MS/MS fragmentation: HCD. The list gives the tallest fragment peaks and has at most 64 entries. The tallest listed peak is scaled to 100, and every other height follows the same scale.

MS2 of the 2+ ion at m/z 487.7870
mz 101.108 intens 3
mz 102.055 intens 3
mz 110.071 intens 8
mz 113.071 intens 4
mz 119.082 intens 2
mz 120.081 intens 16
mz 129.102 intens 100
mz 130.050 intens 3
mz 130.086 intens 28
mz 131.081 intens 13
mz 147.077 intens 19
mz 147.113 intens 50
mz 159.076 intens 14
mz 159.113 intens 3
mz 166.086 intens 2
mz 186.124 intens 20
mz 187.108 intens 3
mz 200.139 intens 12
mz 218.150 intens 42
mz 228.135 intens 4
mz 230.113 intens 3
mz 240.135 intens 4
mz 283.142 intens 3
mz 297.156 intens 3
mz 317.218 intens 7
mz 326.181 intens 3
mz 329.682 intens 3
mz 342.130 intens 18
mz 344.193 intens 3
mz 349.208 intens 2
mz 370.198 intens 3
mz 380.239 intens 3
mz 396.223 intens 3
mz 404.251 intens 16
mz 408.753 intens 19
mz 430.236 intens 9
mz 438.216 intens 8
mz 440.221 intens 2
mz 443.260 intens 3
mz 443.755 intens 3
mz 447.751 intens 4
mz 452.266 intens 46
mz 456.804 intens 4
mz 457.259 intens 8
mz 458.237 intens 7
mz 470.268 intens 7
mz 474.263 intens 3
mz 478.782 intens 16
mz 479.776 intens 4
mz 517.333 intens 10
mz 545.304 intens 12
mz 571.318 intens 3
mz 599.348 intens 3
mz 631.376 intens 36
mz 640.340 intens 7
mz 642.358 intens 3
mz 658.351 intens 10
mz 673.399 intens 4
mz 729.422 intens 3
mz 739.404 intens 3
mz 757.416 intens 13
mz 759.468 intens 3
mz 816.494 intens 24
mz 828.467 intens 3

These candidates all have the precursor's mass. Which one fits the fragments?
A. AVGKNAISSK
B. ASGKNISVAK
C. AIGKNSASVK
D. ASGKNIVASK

Answer: B
How many b and y ions does each candidate match? 5 for A, 19 for B, 6 for C and 14 for D.

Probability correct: 99%
Peak annotations: {"147.113": "y1 +K", "218.150": "y2 +A", "317.218": "y3 +V", "404.251": "y4 +S", "517.333": "y5 +I", "631.376": "y6 +N", "759.468": "y7 +K", "380.239": "y7(2+)", "816.494": "y8 +G", "408.753": "y8(2+)", "452.266": "y9(2+) +S", "159.076": "b2 +AS", "344.193": "b4 +GK", "458.237": "b5 +N", "571.318": "b6 +I", "658.351": "b7 +S", "329.682": "b7(2+)", "757.416": "b8 +V", "828.467": "b9 +A", "129.102": "y1-H2O", "130.086": "y1-NH3", "200.139": "y2-H2O", "443.260": "y9-H2O(2+)", "443.755": "y9-NH3(2+)", "326.181": "b4-H2O", "440.221": "b5-H2O", "640.340": "b7-H2O", "739.404": "b8-H2O", "131.081": "a2", "729.422": "a8", "478.782": "p-H2O(2+)", "159.113": "int(SV-CO)", "186.124": "int(GK)", "187.108": "int(SV)", "228.135": "int(NI)", "101.108": "imm(K)"}